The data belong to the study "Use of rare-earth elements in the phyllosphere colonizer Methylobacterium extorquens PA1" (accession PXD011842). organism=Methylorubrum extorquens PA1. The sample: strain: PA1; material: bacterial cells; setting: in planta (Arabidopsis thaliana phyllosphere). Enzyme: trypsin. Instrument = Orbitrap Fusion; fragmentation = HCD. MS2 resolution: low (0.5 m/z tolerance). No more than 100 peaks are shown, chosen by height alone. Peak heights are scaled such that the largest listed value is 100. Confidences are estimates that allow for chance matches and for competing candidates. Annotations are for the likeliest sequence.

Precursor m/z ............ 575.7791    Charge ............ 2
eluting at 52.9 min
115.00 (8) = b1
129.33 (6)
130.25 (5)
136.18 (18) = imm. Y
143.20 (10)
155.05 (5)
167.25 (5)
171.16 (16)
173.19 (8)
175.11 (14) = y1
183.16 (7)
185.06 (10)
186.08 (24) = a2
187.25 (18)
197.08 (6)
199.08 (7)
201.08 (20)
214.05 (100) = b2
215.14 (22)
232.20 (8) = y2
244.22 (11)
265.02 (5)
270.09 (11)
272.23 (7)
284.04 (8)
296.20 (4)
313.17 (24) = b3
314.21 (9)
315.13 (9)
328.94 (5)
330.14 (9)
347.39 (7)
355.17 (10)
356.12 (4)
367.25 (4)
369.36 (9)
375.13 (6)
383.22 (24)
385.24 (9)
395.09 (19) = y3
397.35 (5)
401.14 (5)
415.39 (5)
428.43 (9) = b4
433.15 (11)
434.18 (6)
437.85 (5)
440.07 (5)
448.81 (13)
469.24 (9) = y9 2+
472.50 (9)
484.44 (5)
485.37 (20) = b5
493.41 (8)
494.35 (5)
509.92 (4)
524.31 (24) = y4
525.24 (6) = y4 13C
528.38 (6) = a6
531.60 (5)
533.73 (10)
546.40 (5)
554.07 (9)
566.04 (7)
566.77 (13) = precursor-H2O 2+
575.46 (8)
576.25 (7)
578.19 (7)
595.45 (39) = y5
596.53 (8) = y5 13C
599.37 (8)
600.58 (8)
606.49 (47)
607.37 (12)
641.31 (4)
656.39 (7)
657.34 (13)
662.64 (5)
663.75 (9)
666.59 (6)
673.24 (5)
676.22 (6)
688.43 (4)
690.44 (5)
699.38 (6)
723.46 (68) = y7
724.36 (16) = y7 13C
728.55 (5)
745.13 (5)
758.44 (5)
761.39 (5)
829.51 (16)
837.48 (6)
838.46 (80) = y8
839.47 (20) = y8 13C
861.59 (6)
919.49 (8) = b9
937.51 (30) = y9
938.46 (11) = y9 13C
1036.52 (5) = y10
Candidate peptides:
#1 (+43.01)-AVVDGAAEYGR, 90%
Modifications: carbamylation on the N-terminus
Monoisotopic mass: 1149.5415 Da
Matched intensity: 48%
Bond coverage: 10 of 10
Residues the ladder does not order: none